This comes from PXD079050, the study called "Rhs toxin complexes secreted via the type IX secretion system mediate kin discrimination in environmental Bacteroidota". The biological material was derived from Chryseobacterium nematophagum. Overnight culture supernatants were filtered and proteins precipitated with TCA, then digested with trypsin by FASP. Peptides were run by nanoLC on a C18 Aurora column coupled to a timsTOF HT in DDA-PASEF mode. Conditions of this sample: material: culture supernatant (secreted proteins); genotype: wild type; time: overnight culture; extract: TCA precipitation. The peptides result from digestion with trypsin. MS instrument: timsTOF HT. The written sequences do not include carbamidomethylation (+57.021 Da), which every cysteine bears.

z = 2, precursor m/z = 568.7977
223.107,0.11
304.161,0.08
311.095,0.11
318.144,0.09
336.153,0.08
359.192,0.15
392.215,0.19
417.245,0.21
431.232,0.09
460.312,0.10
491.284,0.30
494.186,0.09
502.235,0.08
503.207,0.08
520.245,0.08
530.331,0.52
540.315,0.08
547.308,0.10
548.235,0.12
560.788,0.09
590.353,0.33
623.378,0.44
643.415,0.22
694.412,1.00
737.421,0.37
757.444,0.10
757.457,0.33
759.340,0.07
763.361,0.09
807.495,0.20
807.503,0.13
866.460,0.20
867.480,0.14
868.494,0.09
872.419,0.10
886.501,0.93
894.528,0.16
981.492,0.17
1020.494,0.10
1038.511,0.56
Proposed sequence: SYENILLER, high
Modifications: none
Chemical formula: C50H81N13O17
Theoretical neutral mass: 1135.5873 Da
Error: -5.7 ppm
Explained intensity: 31%
Cleavages seen: 6 of 8
Measured neutral mass: 1135.581 Da
Fragment annotation:
223.107,0.11 <a2>
304.161,0.08 <y2>
311.095,0.11 <unassigned>
318.144,0.09 <unassigned>
336.153,0.08 <unassigned>
359.192,0.15 <unassigned>
392.215,0.19 <unassigned>
417.245,0.21 <y3>
431.232,0.09 <unassigned>
460.312,0.10 <unassigned>
491.284,0.30 <unassigned>
494.186,0.09 <b4>
502.235,0.08 <unassigned>
503.207,0.08 <unassigned>
520.245,0.08 <internal-YENI>
530.331,0.52 <y4>
540.315,0.08 <unassigned>
547.308,0.10 <unassigned>
548.235,0.12 <unassigned>
560.788,0.09 <unassigned>
590.353,0.33 <unassigned>
623.378,0.44 <unassigned>
643.415,0.22 <y5>
694.412,1.00 <unassigned>
737.421,0.37 <unassigned>
757.444,0.10 <unassigned>
757.457,0.33 <y6>
759.340,0.07 <unassigned>
763.361,0.09 <unassigned>
807.495,0.20 <unassigned>
807.503,0.13 <unassigned>
866.460,0.20 <unassigned>
867.480,0.14 <unassigned>
868.494,0.09 <y7-H2O>
872.419,0.10 <unassigned>
886.501,0.93 <y7>
894.528,0.16 <unassigned>
981.492,0.17 <unassigned>
1020.494,0.10 <unassigned>
1038.511,0.56 <unassigned>
Looks chimeric with: VGDEFVVSSAK, charge 2, m/z 569.30; its peaks: y4 = 392.22, y5 = 491.28, b5 = 548.24, y6 = 590.35, y7 = 737.42, y8 = 866.46, y9 = 981.49, y10 = 1038.51